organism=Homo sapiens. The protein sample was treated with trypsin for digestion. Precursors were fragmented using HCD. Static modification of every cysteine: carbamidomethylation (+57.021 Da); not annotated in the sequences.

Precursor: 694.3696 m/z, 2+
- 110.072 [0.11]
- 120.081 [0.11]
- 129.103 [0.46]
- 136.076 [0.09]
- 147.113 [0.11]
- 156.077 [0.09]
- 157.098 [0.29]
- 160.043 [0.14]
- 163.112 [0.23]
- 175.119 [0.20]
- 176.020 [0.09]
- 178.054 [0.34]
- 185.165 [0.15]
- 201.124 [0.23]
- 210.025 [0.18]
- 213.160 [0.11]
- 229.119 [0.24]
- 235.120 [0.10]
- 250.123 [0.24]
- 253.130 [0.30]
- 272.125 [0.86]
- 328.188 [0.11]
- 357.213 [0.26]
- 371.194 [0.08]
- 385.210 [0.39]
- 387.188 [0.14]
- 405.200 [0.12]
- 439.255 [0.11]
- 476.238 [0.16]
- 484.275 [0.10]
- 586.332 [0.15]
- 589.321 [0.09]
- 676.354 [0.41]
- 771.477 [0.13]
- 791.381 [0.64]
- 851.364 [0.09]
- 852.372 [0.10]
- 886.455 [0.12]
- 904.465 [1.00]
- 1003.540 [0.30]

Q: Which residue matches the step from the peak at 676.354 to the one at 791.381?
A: Here the gap is 115.027, a match for asparagine (N) with deamidation with its residue mass of 115.027.

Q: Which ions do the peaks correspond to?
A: a2 129.103 | y1 147.113 | b2 157.098 | int LV-CO 185.165 | int SL 201.124 | int LV 213.160 | int DL 229.119 | b3 272.125 | int VDL 328.188 | a4 357.213 | b4 385.210 | y3-H2O 387.188 | y3 405.200 | y4 476.238 | b5 484.275 | y5 589.321 | y6 676.354 | y7 791.381 | y8-H2O 886.455 | y8 904.465 | y9 1003.540

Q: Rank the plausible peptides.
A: GVDLVLN[Deamidated]SLAEEK [very high]

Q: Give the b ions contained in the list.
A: b2, b3, b4 and b5.

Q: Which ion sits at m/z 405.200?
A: The peak at m/z 405.200 is assigned to y3, which represents the last 3 residues (EEK), charge 1+.

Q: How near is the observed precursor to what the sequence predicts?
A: theoretical_mz=694.3694; error=+0.3 ppm.

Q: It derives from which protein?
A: Fatty acid synthase (FASN, P49327), residues 1740 to 1752.